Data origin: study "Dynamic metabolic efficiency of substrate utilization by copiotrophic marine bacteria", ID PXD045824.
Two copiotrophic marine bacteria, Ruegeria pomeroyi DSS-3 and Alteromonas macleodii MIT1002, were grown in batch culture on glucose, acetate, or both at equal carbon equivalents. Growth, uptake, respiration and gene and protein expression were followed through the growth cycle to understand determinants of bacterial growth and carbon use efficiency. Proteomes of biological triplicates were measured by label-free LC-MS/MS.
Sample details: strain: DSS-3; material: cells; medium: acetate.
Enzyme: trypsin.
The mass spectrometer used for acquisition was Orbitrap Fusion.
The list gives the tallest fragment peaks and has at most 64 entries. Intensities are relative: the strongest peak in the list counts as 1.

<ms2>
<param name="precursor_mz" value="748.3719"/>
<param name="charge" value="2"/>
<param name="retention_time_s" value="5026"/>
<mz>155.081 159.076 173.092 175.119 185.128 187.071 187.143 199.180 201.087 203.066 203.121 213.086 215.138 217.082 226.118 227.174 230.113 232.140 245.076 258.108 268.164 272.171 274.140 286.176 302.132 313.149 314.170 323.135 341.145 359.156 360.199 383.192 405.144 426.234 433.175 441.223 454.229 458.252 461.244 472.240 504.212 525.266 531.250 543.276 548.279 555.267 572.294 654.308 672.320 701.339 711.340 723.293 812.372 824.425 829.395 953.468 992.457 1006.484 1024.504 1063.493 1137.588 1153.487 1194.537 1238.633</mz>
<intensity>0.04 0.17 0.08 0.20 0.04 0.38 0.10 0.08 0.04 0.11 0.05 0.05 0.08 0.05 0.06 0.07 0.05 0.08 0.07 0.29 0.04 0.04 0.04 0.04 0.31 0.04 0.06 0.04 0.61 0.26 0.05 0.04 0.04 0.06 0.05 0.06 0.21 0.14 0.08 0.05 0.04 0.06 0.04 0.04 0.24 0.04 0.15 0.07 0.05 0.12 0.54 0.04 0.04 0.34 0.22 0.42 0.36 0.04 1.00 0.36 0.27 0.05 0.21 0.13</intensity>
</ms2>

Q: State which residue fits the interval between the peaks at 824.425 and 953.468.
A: With a residue mass of 129.043, glutamate (E) matches the gap of 129.043.

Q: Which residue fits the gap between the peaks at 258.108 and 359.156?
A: A residue mass of 101.048, that of threonine (T), matches the observed gap of 101.048.

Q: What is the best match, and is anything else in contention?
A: DAATIAEIYSTQGR
Probability correct: 99%

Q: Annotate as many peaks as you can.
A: 175.119: y1, 232.140: y2, 360.199: y3, 461.244: y4, 548.279: y5, 711.340: y6, 824.425: y7, 953.468: y8, 1024.504: y9, 1137.588: y10, 1238.633: y11, 187.071: b2, 258.108: b3, 359.156: b4, 472.240: b5, 543.276: b6, 672.320: b7, 531.250: y5-NH3, 341.145: b4-H2O, 454.229: b5-H2O, 525.266: b6-H2O, 654.308: b7-H2O, 159.076: a2, 230.113: a3, 155.081: internal-AT-H2O, 173.092: internal-AT, 185.128: internal-IA, 187.143: internal-TI-CO, 201.087: internal-AE, 215.138: internal-TI, 268.164: internal-ATI-H2O, 286.176: internal-ATI, 314.170: internal-IAE

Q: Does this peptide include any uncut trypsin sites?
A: Missed cleavages: none.

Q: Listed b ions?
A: b2, b3, b4, b5, b6 and b7.

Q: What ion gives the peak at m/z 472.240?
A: The peak at m/z 472.240 belongs to b5, i.e. the first 5 residues (DAATI), charge 1+.

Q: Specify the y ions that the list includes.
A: y1, y2, y3, y4, y5, y6, y7, y8, y9, y10 and y11.